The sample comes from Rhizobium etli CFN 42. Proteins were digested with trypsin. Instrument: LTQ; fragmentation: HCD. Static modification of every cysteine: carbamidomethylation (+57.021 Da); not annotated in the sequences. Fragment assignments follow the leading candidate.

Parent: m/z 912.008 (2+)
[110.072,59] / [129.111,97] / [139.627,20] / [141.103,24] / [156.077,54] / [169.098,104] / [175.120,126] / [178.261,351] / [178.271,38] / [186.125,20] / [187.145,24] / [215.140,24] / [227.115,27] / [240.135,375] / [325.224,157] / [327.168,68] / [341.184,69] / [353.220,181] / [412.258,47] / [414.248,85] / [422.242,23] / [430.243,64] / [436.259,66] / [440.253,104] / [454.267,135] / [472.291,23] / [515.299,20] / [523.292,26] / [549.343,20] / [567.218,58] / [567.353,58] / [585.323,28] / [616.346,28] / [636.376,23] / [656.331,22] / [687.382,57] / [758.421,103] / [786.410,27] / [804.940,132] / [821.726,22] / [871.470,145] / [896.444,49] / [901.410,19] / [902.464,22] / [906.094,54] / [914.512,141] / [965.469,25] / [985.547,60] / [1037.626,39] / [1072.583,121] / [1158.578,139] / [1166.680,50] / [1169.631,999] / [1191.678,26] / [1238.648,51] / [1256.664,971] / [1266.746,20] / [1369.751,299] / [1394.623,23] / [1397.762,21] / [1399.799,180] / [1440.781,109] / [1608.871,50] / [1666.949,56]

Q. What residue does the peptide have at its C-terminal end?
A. R = arginine.

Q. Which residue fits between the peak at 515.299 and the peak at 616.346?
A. The distance between the peaks is 101.047, which fits the residue mass of threonine (T), 101.048.

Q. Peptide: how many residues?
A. Residue count: 20.

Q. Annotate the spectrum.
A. 175.120 (y1), 414.248 (y4), 515.299 (y5), 616.346 (y6), 687.382 (y7), 758.421 (y8), 914.512 (y10), 985.547 (y11), 1072.583 (y12), 1169.631 (y13), 585.323 (y13^2), 1256.664 (y14), 1369.751 (y15), 1440.781 (y16), 1608.871 (y18), 804.940 (y18^2), 215.140 (b2), 454.267 (b5), 567.353 (b6), 1238.648 (y14-H2O), 436.259 (b5-H2O), 549.343 (b6-H2O), 636.376 (b7-H2O), 187.145 (a2), 141.103 (PA-CO internal), 169.098 (PA internal), 240.135 (PAA internal), 341.184 (TPAA internal), 353.220 (PAAI internal), 440.253 (PAAIS internal)

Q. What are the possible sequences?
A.
* ITPAAISPSAGVAATTPAAR [0.99]

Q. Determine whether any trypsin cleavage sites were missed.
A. The peptide contains none.

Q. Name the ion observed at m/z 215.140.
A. The ion at m/z 215.140 is b2, corresponding to the first 2 residues (IT), charge 1+.

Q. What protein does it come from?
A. DNA helicase protein (RHE_PF00102, Q2JZJ1), residues 809 to 828.